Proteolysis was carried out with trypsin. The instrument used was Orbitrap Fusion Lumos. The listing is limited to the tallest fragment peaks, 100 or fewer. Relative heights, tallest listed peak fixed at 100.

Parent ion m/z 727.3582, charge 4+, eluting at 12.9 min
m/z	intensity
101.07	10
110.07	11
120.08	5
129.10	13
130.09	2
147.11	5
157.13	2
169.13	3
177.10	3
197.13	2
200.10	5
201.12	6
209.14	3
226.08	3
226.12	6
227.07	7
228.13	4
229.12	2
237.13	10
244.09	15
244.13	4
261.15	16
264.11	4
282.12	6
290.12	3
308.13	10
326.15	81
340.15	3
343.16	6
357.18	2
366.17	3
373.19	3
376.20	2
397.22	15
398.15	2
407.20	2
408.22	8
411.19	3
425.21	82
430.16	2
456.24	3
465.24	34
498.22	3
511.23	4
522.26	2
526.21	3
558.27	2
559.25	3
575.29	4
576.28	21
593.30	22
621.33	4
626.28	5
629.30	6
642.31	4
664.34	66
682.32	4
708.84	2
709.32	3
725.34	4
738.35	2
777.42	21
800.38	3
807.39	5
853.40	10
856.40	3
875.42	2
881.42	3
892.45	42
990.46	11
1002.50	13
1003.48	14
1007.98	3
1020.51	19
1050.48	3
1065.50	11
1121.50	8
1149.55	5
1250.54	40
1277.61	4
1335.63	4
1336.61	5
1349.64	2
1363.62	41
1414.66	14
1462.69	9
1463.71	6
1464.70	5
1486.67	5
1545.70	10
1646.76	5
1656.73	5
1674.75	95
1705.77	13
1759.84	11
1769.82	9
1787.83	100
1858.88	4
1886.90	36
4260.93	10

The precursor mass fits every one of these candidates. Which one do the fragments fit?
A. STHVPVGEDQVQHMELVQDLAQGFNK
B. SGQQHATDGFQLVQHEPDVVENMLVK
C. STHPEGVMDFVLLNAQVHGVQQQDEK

A

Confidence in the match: confident
Peak identities:
- 147.11: y1
- 261.15: y2
- 408.22: y3
- 465.24: y4
- 593.30: y5
- 664.34: y6
- 777.42: y7
- 892.45: y8
- 1020.51: y9
- 326.15: b3
- 425.21: b4
- 522.26: b5
- 621.33: b6
- 807.39: b8
- 1050.48: b10
- 1149.55: b11
- 1277.61: b12
- 1414.66: b13
- 1545.70: b14
- 1674.75: b15
- 1787.83: b16
- 1886.90: b17
- 1007.98: b18++
- 1065.50: b19++
- 129.10: y1-H2O
- 130.09: y1-NH3
- 244.13: y2-NH3
- 576.28: y5-NH3
- 875.42: y8-NH3
- 1002.50: y9-H2O
- 1003.48: y9-NH3
- 738.35: y13-NH3++
- 308.13: b3-H2O
- 407.20: b4-H2O
- 1656.73: b15-H2O
- 1769.82: b16-H2O
- 397.22: a4
- 1646.76: a15
- 1759.84: a16
- 169.13: internal VP-CO
- 197.13: internal VP
- 200.10: internal AQ
- 201.12: internal DL-CO
- 209.14: internal HV-CO
- 228.13: internal QV
- 229.12: internal DL
- 237.13: internal HV
- 244.09: internal DQ
- 343.16: internal DQV
- 357.18: internal QDL
- 456.24: internal LVQD
- 498.22: internal PVGED
- 511.23: internal HMEL
- 526.21: internal QHME
- 626.28: internal PVGEDQ
- 101.07: imm. Q
- 110.07: imm. H
- 120.08: imm. F